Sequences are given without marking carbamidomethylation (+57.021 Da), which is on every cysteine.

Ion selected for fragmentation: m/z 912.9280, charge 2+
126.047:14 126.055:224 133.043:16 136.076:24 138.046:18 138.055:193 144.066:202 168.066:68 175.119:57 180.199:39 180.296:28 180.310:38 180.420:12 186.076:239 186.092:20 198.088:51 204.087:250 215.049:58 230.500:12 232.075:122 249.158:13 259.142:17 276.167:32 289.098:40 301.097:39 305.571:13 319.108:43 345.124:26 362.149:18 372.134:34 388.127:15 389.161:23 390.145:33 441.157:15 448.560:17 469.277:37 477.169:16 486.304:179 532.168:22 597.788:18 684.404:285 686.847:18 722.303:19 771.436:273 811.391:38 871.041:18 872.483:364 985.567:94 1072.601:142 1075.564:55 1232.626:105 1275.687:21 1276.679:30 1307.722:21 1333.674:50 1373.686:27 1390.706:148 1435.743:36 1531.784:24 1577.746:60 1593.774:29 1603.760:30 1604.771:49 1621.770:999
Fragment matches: 175.119 -> y1 +R, 276.167 -> y2 +T, 486.304 -> y4 +PL, 684.404 -> y6 +PT, 771.436 -> y7 +S, 872.483 -> y8 +T, 985.567 -> y9 +L, 1072.601 -> y10 +S, 1232.626 -> y11 +C, 1333.674 -> y12 +T, 1390.706 -> y13 +G, 232.075 -> b2 +AC, 289.098 -> b3 +G, 390.145 -> b4 +T, 259.142 -> y2-NH3, 469.277 -> y4-NH3, 1373.686 -> y13-NH3, 686.847 -> y13-H2O++, 372.134 -> b4-H2O, 532.168 -> b5-H2O, 362.149 -> a4, 138.055 -> HexNAc fragment oxonium, 144.066 -> HexNAc fragment oxonium, 168.066 -> HexNAc-2H2O oxonium, 186.076 -> HexNAc-H2O oxonium, 204.087 -> HexNAc oxonium, 811.391 -> Y0++, 1621.770 -> Y0, 301.097 -> CGT-H2O internal, 319.108 -> CGT internal, 133.043 -> immonium C(cam)
Top candidate: ACGTCSLTSPTPLTR with O-linked sugar of composition HexNAc1 (+203.079 Da); the site is not settled
Certainty: fairly high
Alternatives: -
Precursor neutral mass: 1823.841 Da

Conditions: The runs appear to be proteomic (1 µg total) injections of what may be sand samples, possibly extracted with acetic acid. They fall into two groups (e1 and e2) with three runs each. Enzyme: trypsin. Fragmentation type: HCD.